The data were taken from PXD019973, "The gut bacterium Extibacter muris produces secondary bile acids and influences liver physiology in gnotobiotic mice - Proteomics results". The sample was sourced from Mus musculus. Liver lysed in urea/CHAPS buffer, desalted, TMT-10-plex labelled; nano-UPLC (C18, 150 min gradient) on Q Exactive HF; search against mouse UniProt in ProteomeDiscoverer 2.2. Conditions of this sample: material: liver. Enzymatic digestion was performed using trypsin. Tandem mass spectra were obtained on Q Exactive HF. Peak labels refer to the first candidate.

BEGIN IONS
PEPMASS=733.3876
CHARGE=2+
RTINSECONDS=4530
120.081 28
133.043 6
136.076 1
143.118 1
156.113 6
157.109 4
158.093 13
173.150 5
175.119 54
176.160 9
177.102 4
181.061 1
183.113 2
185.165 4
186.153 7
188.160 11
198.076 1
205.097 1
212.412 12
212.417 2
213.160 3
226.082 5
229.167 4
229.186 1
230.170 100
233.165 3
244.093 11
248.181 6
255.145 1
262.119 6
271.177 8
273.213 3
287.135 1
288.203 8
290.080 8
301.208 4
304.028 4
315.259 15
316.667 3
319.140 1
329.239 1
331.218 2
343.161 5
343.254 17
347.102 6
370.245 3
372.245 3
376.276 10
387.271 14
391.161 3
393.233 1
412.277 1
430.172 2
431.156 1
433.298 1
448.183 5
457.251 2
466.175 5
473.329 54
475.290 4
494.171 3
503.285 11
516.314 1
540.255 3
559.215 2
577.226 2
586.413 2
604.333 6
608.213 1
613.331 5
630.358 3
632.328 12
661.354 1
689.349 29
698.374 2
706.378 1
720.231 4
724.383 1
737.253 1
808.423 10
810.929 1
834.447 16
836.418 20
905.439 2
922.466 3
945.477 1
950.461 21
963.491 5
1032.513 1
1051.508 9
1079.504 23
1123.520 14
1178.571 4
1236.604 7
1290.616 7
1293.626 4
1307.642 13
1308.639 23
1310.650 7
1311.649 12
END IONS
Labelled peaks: 120.081 [F immonium]; 133.043 [C(cam) immonium]; 157.109 [y1-H2O]; 158.093 [y1-NH3]; 175.119 [y1]; 177.102 [int(GF-CO)]; 185.165 [int(VL-CO)]; 205.097 [int(GF)]; 213.160 [int(VL)]; 226.082 [int(NE-H2O)]; 230.170 [tag ion]; 244.093 [int(NE)]; 262.119 [int(FN)]; 271.177 [y2-NH3]; 288.203 [y2]; 290.080 [int(C[Carbamidomethyl]E)]; 315.259 [a1]; 319.140 [int(GFN)]; 343.161 [int(NEV)]; 343.254 [b1]; 347.102 [int(C[Carbamidomethyl]EG)]; 370.245 [y3-NH3]; 387.271 [y3]; 391.161 [int(FNE)]; 448.183 [int(EGFN)]; 475.290 [a2]; 494.171 [int(C[Carbamidomethyl]EGF)]; 503.285 [b2]; 516.314 [y4]; 604.333 [a3]; 613.331 [y5-NH3]; 630.358 [y5]; 632.328 [b3]; 661.354 [a4]; 689.349 [b4]; 724.383 [precursor-H2O++]; 808.423 [a5]; 834.447 [y7]; 836.418 [b5]; 922.466 [a6]; 945.477 [y8-H2O]; 950.461 [b6]; 963.491 [y8]; 1051.508 [a7]; 1079.504 [b7]; 1123.520 [y9]; 1178.571 [b8]
Best hit: [TMT6plex]-LC[Carbamidomethyl]EGFNEVLR
Probability: 99%
Modifications: a TMT 6/10/11-plex tag on the N-terminus and carbamidomethylation on C2
Molecular formula: C61[13C]4H105N16[15N]O19S
Observed mass: 1464.761 Da
Residues the ladder does not order: none